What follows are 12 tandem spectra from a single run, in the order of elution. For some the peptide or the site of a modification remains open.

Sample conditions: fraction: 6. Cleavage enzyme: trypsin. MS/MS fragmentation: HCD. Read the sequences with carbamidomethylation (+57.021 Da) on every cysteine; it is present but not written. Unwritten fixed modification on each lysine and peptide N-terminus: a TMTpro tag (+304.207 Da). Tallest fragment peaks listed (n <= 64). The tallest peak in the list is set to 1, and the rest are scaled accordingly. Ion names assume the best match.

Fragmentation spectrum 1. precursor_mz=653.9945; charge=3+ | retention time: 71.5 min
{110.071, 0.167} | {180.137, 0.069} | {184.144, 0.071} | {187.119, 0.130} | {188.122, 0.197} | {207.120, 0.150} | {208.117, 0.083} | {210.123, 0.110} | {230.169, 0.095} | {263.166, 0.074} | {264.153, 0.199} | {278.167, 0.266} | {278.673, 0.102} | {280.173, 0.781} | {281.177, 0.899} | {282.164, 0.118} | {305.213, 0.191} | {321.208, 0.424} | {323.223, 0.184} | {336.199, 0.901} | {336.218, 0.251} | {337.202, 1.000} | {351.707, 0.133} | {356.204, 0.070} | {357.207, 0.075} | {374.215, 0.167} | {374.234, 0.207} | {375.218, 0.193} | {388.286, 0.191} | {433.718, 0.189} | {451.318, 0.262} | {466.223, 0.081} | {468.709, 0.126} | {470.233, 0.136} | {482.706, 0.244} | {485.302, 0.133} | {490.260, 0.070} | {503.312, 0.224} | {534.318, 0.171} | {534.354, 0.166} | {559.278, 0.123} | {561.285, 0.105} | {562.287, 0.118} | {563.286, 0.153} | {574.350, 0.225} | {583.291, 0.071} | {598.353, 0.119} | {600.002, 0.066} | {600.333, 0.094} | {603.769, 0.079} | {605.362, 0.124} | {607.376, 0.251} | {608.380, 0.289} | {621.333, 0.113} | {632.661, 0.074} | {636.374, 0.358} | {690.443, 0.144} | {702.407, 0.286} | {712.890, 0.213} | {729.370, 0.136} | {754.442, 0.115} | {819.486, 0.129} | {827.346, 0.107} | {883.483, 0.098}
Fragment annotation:
451.318: y1 +K
598.353: y2 +M[Oxidation]
754.442: y4 +GV
883.483: y5 +E
827.346: b4
482.706: b5(2+) +H
603.769: b7(2+) +LE
534.354: y2-64
690.443: y4-64
819.486: y5-64
600.333: b3-98
729.370: b4-98
433.718: b5-98(2+)
490.260: b6-98(2+)
583.291: b8-98(2+)
621.333: parent-98(3+)
632.661: parent-64(3+)
110.071: H immonium
305.213: intact tag
Top candidate: S[Phospho]PEEHLEGVM[Oxidation]K, probability 85%
Neutral mass: 1958.962 Da

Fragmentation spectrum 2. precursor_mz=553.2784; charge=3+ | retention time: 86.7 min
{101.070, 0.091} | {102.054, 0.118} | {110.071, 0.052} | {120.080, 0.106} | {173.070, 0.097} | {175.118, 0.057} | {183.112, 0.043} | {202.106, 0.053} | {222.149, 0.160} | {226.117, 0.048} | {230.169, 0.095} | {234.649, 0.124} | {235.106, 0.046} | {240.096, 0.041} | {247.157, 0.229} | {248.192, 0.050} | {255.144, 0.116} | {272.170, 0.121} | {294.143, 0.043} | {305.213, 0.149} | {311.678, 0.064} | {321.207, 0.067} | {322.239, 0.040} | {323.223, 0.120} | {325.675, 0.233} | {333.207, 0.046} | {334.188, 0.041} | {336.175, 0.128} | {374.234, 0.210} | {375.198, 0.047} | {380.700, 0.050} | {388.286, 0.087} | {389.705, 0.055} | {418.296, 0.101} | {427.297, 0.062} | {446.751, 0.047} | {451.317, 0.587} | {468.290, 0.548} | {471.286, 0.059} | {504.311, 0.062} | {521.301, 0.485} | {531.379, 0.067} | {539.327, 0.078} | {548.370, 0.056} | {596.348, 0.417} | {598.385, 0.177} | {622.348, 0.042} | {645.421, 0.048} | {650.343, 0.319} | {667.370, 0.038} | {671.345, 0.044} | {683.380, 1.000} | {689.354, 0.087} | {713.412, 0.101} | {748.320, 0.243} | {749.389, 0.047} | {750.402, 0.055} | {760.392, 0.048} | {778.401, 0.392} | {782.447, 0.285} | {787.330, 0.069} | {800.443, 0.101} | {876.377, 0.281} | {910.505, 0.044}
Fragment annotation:
175.118: y1 +R
272.170: y2 +P
468.290: y4 +PV
234.649: y4(2+)
539.327: y5 +A
596.348: y6 +G
683.380: y7 +S
782.447: y8 +V
910.505: y9 +Q
748.320: b3 +S[Phospho]FE
876.377: b4 +Q
255.144: y2-17
446.751: y9-18(2+)
521.301: b2-98
650.343: b3-98
778.401: b4-98
226.117: int GAP
101.070: Q immonium
102.054: E immonium
120.080: F immonium
305.213: intact tag
Top candidate: S[Phospho]FEQVSGAPVPR, probability 99%
Neutral mass: 1656.813 Da

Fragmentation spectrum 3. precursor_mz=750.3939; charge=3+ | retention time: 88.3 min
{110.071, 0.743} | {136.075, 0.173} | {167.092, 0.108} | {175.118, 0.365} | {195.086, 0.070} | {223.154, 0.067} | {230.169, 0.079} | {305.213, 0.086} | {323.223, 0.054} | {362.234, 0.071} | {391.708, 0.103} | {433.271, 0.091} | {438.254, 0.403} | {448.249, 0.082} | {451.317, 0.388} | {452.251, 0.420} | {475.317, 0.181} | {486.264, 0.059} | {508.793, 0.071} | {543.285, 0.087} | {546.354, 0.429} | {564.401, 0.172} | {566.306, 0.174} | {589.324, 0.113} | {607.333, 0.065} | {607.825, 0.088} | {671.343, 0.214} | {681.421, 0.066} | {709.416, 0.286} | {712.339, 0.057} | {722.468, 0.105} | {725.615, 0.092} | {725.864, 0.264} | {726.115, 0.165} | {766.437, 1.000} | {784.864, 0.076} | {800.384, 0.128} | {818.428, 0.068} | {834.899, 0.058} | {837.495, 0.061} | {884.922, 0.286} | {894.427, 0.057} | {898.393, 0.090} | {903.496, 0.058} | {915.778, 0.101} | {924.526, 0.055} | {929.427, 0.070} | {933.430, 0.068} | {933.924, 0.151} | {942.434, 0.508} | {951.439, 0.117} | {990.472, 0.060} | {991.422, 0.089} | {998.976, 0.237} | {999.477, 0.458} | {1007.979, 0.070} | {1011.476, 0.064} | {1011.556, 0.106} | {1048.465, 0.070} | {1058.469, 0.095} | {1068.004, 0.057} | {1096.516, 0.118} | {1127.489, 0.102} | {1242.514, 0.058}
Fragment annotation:
451.317: y1 +K
564.401: y2 +L
722.468: y4 +GT
837.495: y5 +D
924.526: y6 +S
1011.556: y7 +S
433.271: b1 +Q
898.393: b5
1011.476: b6 +L
589.324: b3-98
305.213: intact tag
Top candidate: QSS[Phospho]PNLQVSSDGTLK, probability 45%; else QS[Phospho]SPNLQVSSDGTLK, probability 15%
The peaks do not settle the modification site.
Neutral mass: 2248.160 Da

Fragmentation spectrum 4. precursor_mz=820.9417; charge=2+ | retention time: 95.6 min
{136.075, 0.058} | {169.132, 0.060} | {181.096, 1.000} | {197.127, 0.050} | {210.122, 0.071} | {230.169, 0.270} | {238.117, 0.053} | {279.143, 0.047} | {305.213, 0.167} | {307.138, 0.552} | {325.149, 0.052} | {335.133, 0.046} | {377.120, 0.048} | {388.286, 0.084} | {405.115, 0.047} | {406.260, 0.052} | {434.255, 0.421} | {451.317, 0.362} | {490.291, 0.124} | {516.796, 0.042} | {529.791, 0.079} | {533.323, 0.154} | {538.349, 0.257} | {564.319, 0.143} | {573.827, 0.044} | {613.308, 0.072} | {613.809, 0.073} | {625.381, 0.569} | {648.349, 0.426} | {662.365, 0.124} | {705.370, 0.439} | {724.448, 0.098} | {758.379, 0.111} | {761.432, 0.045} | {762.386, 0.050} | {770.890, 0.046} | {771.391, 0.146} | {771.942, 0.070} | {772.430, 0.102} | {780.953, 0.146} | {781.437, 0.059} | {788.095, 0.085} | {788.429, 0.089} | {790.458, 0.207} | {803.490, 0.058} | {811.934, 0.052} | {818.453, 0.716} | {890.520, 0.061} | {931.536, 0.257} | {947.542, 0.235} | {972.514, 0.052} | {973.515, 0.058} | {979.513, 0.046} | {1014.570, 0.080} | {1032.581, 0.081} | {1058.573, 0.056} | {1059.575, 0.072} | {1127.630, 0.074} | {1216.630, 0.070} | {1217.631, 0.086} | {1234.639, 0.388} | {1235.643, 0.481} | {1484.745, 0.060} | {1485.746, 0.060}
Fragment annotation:
451.317: y1 +K
979.513: y5
434.255: b1 +E
662.365: b3 +ID
761.432: b4 +V
406.260: a1
811.934: parent-18(2+)
136.075: Y immonium
305.213: intact tag
Top candidate: EIDVS[Phospho]YVK, probability 30%; else EIDVSY[Phospho]VK, probability 15%
The peaks do not settle the modification site.
Neutral mass: 1639.869 Da

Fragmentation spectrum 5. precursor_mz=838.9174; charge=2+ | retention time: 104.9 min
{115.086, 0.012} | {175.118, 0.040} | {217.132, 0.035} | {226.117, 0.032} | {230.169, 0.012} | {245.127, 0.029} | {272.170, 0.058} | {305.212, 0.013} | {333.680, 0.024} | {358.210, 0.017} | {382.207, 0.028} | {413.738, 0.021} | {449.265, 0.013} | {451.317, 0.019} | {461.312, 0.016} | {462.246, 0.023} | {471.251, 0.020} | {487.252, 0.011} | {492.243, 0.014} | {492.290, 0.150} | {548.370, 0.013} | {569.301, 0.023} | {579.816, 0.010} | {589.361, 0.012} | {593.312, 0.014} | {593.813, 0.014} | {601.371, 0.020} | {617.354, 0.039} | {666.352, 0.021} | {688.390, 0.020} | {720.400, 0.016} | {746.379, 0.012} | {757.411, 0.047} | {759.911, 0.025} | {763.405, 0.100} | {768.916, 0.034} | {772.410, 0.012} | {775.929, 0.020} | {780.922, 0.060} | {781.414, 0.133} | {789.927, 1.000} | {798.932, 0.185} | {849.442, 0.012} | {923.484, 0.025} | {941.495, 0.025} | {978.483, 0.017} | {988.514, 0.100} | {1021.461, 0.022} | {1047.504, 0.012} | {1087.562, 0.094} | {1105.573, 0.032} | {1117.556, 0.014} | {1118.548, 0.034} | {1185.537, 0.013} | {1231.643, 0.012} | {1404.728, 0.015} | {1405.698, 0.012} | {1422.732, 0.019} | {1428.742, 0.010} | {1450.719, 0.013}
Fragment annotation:
175.118: y1 +R
492.290: y4 +GLF
720.400: y6 +LD
849.442: y7 +E
978.483: y8 +E
461.312: b1 +R
1185.537: b7
1047.504: y9-98
1118.548: y10-98
601.371: b3-98
1087.562: b7-98
1404.728: b10-98
789.927: parent-98(2+)
305.212: intact tag
Top candidate: RAS[Phospho]EELDGLFR, probability 98%
Neutral mass: 1675.820 Da

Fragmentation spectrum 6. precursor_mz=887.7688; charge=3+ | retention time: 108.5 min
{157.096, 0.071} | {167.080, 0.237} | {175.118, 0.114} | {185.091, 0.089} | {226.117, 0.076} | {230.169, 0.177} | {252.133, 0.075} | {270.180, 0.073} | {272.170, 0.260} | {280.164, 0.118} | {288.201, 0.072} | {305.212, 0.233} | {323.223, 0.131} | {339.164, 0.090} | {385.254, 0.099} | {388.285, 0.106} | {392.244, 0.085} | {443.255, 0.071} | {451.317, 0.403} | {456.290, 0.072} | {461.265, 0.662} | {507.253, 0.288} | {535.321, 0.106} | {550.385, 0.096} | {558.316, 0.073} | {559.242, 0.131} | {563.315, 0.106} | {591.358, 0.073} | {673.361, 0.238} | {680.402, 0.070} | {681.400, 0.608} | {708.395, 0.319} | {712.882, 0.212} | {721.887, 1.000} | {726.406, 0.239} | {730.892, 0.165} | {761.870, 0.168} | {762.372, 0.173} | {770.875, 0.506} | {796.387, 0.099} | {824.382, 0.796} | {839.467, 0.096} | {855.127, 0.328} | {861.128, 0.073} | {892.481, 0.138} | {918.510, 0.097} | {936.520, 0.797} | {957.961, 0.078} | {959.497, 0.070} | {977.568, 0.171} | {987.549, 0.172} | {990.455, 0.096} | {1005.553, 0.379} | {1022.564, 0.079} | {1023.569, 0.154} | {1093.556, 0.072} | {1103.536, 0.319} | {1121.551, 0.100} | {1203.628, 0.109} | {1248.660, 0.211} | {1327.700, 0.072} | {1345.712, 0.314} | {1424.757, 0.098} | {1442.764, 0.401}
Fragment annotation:
175.118: y1 +R
272.170: y2 +P
385.254: y3 +L
456.290: y4 +A
681.400: y6 +PQ
839.467: y8 +GT
936.520: y9 +P
770.875: y15(2+)
392.244: b1 +S
559.242: b2 +S[Phospho]
824.382: b5 +PPA
1121.551: b8 +PSL
918.510: y9-18
1248.660: y13-98
1345.712: y14-98
673.361: y14-98(2+)
1442.764: y15-98
721.887: y15-98(2+)
761.870: y15-18(2+)
461.265: b2-98
558.316: b3-98
726.406: b5-98
990.455: b7-18
1023.569: b8-98
796.387: a5
1093.556: a8
157.096: int PS-28
167.080: int PS-18
185.091: int PS
226.117: int PQ
252.133: int PPG
339.164: int PPGS
563.315: int PPAPSL
305.212: intact tag
762.372: y15-18(2+) 13C
Top candidate: SS[Phospho]PPAPSLPPGSVS[Phospho]PGTPQALPR, probability 95%
Neutral mass: 2660.285 Da

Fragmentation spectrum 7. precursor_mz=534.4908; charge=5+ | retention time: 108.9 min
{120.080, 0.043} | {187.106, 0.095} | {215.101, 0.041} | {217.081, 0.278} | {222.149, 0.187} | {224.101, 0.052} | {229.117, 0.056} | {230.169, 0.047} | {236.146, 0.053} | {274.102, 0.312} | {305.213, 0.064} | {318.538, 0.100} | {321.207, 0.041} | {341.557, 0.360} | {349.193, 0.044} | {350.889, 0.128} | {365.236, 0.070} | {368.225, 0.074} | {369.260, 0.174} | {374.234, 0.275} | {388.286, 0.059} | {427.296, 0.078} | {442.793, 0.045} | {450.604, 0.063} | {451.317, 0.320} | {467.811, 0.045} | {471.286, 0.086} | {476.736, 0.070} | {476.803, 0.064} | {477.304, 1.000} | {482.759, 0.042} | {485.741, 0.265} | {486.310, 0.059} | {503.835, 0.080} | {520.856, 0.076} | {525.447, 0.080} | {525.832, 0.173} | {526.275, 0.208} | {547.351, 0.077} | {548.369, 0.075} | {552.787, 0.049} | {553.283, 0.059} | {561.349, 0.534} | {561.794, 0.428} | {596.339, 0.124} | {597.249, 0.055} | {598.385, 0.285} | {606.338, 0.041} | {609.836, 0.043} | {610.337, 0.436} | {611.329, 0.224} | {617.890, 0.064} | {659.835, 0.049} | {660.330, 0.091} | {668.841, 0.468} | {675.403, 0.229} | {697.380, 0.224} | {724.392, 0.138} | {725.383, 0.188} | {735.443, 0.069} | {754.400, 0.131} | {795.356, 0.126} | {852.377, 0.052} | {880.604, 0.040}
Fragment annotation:
451.317: y1 +K
598.385: y2 +F
735.443: y3 +H
368.225: y3(2+)
482.759: y5(2+) +DN
526.275: y6(2+) +S
561.794: y7(2+) +A
611.329: y8(2+) +V
668.841: y9(2+) +D
725.383: y10(2+) +L
369.260: b1(2+) +K
442.793: b2(2+) +F
610.337: b5(2+) +S[Phospho]PA
724.392: b7(2+) +LD
552.787: y7-18(2+)
553.283: y7-17(2+)
659.835: y9-18(2+)
660.330: y9-17(2+)
477.304: b3-98(2+)
525.832: b4-98(2+)
561.349: b5-98(2+)
617.890: b6-98(2+)
675.403: b7-98(2+)
187.106: int DV-28
215.101: int DV
229.117: int LD
274.102: int ASD
120.080: F immonium
305.213: intact tag
Top candidate: KFS[Phospho]PALDVASDNHFK, probability 95%
Neutral mass: 2667.418 Da

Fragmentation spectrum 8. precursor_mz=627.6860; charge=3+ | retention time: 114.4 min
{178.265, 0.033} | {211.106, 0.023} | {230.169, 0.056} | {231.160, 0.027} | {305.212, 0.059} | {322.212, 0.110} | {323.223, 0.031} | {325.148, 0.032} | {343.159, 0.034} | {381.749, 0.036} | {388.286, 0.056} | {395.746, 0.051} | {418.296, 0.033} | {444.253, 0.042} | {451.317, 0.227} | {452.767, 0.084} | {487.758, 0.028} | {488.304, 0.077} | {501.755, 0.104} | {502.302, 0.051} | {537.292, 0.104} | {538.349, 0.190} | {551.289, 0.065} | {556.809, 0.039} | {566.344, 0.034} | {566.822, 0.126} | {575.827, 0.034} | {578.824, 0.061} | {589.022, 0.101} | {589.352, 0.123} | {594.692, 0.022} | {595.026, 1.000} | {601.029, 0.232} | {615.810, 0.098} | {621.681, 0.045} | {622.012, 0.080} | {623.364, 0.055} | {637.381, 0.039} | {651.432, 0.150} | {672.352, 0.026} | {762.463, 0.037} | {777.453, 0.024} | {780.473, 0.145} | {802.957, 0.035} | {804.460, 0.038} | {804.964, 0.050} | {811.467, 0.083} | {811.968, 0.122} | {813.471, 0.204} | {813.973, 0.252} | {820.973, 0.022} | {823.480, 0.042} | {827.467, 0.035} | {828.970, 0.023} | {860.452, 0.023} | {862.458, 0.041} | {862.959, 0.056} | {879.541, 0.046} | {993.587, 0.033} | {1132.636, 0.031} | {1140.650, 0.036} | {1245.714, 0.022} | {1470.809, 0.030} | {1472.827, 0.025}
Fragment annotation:
451.317: y1 +K
538.349: y2 +S
651.432: y3 +L
780.473: y4 +E
879.541: y5 +V
993.587: y6 +N
1140.650: y7 +F
231.160: b1(2+) +R
501.755: b5(2+)
551.289: b6(2+) +V
615.810: b7(2+) +E
672.352: b8(2+) +L
762.463: y4-18
322.212: b3-98(2+)
395.746: b4-98(2+)
452.767: b5-98(2+)
502.302: b6-98(2+)
1132.636: b7-98
566.822: b7-98(2+)
1245.714: b8-98
623.364: b8-98(2+)
595.026: parent-98(3+)
621.681: parent-18(3+)
622.012: parent-17(3+)
325.148: int NVE-18
343.159: int NVE
305.212: intact tag
Top candidate: RLS[Phospho]FNVELSK, probability 98%
Neutral mass: 1880.036 Da

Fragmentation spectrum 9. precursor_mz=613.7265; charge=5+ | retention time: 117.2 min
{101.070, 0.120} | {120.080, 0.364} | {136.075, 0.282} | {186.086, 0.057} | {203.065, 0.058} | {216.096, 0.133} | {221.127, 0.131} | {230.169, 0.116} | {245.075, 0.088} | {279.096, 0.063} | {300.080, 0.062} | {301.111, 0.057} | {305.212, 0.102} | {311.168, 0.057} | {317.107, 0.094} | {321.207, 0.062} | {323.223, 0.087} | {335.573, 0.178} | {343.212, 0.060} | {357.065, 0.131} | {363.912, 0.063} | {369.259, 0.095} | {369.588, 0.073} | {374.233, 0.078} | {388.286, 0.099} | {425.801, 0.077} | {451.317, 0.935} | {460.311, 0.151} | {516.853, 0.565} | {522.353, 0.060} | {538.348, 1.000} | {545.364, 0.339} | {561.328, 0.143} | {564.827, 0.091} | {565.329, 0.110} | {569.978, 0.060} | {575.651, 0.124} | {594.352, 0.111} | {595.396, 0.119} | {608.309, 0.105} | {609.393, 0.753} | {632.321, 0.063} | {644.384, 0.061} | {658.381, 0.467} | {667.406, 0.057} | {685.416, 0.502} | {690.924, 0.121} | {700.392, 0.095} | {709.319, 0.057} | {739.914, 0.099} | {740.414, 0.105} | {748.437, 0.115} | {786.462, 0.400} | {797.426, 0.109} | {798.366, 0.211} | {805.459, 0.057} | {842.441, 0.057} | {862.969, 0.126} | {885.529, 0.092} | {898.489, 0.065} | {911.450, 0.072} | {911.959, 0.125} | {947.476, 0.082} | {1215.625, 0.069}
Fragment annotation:
451.317: y1 +K
538.348: y2 +S
685.416: y3 +F
343.212: y3(2+)
786.462: y4 +T
885.529: y5 +V
369.259: b1(2+) +K
425.801: b2(2+) +L
594.352: b5(2+) +S[Phospho]IG
658.381: b6(2+) +Q
739.914: b7(2+) +Y
797.426: b8(2+) +D
911.959: b10(2+) +ND
947.476: b11(2+) +A
667.406: y3-18
460.311: b3-98(2+)
516.853: b4-98(2+)
545.364: b5-98(2+)
609.393: b6-98(2+)
690.924: b7-98(2+)
748.437: b8-98(2+)
805.459: b9-98(2+)
862.969: b10-98(2+)
898.489: b11-98(2+)
186.086: int GQ
216.096: int SQ
279.096: int YD
301.111: int NDA
101.070: Q immonium
120.080: F immonium
136.075: Y immonium
305.212: intact tag
740.414: b7(2+) 13C
Top candidate: KLS[Phospho]IGQYDNDAASQVTFSK, probability 99%
Neutral mass: 3063.596 Da

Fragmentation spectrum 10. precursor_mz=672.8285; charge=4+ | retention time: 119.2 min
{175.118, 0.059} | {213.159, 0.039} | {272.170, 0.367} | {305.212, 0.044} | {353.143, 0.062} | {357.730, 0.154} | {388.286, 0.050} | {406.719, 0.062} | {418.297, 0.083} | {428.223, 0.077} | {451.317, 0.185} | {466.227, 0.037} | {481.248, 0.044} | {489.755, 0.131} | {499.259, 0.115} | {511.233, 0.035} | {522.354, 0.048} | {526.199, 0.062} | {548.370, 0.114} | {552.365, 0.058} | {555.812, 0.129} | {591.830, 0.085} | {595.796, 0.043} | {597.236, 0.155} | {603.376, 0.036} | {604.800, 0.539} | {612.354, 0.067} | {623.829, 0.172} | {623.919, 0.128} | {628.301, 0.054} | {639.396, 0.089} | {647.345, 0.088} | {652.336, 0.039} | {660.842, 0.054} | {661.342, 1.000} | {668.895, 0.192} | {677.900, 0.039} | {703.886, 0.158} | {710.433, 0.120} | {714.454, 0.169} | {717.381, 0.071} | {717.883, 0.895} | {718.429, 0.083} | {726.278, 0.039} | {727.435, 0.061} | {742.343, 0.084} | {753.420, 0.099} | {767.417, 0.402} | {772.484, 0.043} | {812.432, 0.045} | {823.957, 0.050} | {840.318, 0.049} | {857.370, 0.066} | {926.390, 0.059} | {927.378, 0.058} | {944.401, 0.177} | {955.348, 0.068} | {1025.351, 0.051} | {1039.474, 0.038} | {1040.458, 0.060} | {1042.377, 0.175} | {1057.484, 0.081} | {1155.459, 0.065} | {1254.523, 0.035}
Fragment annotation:
175.118: y1 +R
272.170: y2 +P
526.199: y4 +SS[Phospho]
597.236: y5 +A
726.278: y6 +E
840.318: y7 +N
955.348: y8 +D
1042.377: y9 +S
1155.459: y10 +L
1254.523: y11 +V
812.432: b4
406.719: b4(2+)
604.800: b8(2+)
661.342: b9(2+) +I
717.883: b10(2+) +I
767.417: b11(2+) +V
823.957: b12(2+) +L
428.223: y4-98
499.259: y5-98
628.301: y6-98
742.343: y7-98
857.370: y8-98
944.401: y9-98
1025.351: y9-17
1057.484: y10-98
714.454: b4-98
357.730: b4-98(2+)
489.755: b6-18(2+)
555.812: b8-98(2+)
595.796: b8-18(2+)
612.354: b9-98(2+)
652.336: b9-18(2+)
668.895: b10-98(2+)
718.429: b11-98(2+)
213.159: int IV
305.212: intact tag
Top candidate: GRLT[Phospho]PSPDIIVLSDNEASS[Phospho]PR, probability 85%; else GRLT[Phospho]PSPDIIVLSDNEAS[Phospho]SPR, probability 5%
The peaks do not settle the modification site.
Neutral mass: 2687.285 Da

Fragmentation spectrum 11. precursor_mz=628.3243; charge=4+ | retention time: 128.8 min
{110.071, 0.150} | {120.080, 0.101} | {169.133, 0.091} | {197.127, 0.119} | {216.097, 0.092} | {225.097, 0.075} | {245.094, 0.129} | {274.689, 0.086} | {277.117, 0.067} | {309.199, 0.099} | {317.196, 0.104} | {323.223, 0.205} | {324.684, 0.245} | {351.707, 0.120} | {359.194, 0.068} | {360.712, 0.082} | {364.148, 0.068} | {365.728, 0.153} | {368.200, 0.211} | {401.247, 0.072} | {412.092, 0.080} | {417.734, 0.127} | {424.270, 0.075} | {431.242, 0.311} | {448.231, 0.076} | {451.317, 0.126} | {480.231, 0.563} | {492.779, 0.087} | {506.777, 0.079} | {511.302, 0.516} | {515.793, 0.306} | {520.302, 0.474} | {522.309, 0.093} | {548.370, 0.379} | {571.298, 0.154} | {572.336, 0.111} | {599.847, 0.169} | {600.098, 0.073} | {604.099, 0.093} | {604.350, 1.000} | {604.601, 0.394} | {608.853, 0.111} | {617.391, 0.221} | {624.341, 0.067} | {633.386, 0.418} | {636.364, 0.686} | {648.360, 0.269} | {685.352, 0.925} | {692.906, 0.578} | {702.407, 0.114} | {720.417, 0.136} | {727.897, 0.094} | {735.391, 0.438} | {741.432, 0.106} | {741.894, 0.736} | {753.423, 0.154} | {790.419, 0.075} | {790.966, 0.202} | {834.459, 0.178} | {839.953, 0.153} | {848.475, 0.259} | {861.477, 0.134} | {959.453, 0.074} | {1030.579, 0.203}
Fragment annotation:
451.317: y1 +K
548.370: y2 +P
274.689: y2(2+)
959.453: y5 +PM[Oxidation]S[Phospho]
480.231: y5(2+)
520.302: b3 +GSA
633.386: b4 +L
720.417: b5 +S
848.475: b6 +Q
617.391: y3-98
309.199: y3-98(2+)
861.477: y5-98
431.242: y5-98(2+)
448.231: y5-64(2+)
702.407: b5-18
1030.579: b8-18
364.148: int SFE
412.092: int PM[Oxidation]S[Phospho]
120.080: F immonium
Top candidate: GSALSQLSFEVGAPM[Oxidation]S[Phospho]PK, probability 90%
Neutral mass: 2509.268 Da

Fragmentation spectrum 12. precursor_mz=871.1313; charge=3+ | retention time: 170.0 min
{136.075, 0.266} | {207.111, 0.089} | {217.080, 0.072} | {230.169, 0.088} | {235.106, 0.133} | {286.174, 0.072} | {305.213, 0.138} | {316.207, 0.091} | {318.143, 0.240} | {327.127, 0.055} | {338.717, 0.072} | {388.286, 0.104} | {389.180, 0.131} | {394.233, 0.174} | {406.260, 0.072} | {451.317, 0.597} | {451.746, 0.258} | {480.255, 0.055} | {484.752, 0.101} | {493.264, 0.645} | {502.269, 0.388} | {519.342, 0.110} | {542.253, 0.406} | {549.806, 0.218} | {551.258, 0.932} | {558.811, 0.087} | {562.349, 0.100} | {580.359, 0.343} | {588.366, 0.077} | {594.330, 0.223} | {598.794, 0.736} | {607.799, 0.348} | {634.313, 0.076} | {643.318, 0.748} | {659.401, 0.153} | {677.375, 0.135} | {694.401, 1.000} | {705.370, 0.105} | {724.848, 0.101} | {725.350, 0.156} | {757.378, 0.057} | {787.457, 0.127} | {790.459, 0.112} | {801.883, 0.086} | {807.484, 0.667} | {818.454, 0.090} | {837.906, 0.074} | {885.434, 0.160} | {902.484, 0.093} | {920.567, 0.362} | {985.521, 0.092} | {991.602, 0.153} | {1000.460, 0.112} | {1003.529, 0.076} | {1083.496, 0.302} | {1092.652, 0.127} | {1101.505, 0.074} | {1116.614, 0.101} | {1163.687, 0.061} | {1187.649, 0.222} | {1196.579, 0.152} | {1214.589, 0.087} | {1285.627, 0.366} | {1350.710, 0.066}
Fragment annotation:
451.317: y1 +K
580.359: y2 +E
694.401: y3 +N
807.484: y4 +L
920.567: y5 +L
991.602: y6 +A
1092.652: y7 +T
1163.687: y8 +A
406.260: b1 +T
519.342: b2 +I
757.378: b4 +S[Phospho]A
885.434: b5 +Q
1000.460: b6 +D
1101.505: b7 +T
1214.589: b8 +L
1285.627: b9 +A
562.349: y2-18
677.375: y3-17
790.459: y4-17
588.366: b3-98
659.401: b4-98
787.457: b5-98
902.484: b6-98
1003.529: b7-98
1083.496: b7-18
1116.614: b8-98
1196.579: b8-18
1187.649: b9-98
1350.710: b10-98
207.111: int AY-28
217.080: int DT
235.106: int AY
286.174: int TLA
136.075: Y immonium
305.213: intact tag
Top candidate: TIS[Phospho]AQDTLAYATALLNEK, probability 98%
Neutral mass: 2610.372 Da